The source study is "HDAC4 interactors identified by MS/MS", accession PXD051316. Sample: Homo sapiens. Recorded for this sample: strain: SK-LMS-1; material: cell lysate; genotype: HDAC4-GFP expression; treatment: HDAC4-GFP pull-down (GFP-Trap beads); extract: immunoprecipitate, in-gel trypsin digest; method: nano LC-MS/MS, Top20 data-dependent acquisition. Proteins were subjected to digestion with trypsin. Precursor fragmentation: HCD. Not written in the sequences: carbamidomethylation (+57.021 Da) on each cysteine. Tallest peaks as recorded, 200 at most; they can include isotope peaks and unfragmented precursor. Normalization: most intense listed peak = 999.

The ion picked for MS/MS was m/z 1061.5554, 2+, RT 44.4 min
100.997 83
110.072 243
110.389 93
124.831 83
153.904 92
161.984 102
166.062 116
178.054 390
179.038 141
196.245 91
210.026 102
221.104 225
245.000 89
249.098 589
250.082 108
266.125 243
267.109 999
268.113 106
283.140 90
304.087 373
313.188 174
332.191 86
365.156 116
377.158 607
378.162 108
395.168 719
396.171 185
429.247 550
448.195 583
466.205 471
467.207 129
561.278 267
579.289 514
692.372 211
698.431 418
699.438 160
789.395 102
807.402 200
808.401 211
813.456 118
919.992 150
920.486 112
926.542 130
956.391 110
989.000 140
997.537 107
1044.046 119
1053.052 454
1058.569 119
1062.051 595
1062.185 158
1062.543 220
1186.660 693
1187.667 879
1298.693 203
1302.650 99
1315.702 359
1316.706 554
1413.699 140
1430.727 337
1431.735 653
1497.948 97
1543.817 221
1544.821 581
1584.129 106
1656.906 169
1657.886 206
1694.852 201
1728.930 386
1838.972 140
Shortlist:
1. EHQALLDEPYLDRLPGQK (confidence 99%)
Calculated monoisotopic mass: 2121.0855 Da
Error: +5.1 ppm
Backbone bonds with an ion: 12 of 17
From protein: Histone deacetylase 4 (HDAC4, P56524)
Residues: 531-548
Observed mass: 2121.096 Da
Order not fixed by the main ion series: E1-H2, P9-Y10, R13-L14, G16-K18
Fragment annotation: 110.072 imm. H, 249.098 b2-H2O, 266.125 internal HQ, 267.109 b2, 268.113 b2 isotope, 283.140 internal PGQ, 313.188 internal QAL, 332.191 y3, 377.158 b3-H2O, 378.162 b3-H2O isotope, 395.168 b3, 396.171 b3 isotope, 429.247 y4, 448.195 b4-H2O, 466.205 b4, 467.207 b4 isotope, 561.278 b5-H2O, 579.289 b5, 692.372 b6, 698.431 y6, 699.438 y6 isotope, 789.395 b7-H2O, 807.402 b7, 813.456 y7, 919.992 y16-NH3++, 920.486 y16-NH3++ isotope, 926.542 y8, 1186.660 y10, 1187.667 y10 isotope, 1315.702 y11, 1316.706 y11 isotope, 1413.699 y12-NH3, 1430.727 y12, 1543.817 y13, 1656.906 y14, 1838.972 y16-NH3